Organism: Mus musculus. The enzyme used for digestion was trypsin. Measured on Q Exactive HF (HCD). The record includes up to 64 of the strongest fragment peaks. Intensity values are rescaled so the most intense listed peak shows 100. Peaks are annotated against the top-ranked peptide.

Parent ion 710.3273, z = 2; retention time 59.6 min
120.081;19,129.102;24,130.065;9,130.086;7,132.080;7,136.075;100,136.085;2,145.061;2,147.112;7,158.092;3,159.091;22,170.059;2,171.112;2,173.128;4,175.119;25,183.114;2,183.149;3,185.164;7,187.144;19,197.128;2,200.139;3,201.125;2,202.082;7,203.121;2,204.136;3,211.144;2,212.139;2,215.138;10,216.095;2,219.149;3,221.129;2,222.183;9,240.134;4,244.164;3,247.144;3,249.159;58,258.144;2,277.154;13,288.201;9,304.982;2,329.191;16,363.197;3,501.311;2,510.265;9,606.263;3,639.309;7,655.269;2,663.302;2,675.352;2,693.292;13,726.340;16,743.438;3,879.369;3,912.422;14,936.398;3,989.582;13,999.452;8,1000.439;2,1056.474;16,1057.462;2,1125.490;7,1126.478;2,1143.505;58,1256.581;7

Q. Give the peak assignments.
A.
- 175.119: y1
- 363.197: y3
- 510.265: y4
- 639.309: y5
- 726.340: y6
- 912.422: y7
- 999.452: y8
- 1056.474: y9
- 1143.505: y10
- 1256.581: y11
- 277.154: b2
- 1057.462: b9
- 158.092: y1-NH3
- 1125.490: y10-H2O
- 1126.478: b10-H2O
- 249.159: a2
- 145.061: SG internal
- 173.128: LS-CO internal
- 183.114: LS-H2O internal
- 201.125: LS internal
- 240.134: LSG-H2O internal
- 258.144: LSG internal
- 120.081: imm F
- 136.075: imm Y
- 159.091: imm W

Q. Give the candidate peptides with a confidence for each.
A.
1) YLSGSWSEFSTR	99%

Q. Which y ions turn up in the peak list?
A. y1, y3, y4, y5, y6, y7, y8, y9, y10 and y11.

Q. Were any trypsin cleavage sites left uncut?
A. The peptide contains none.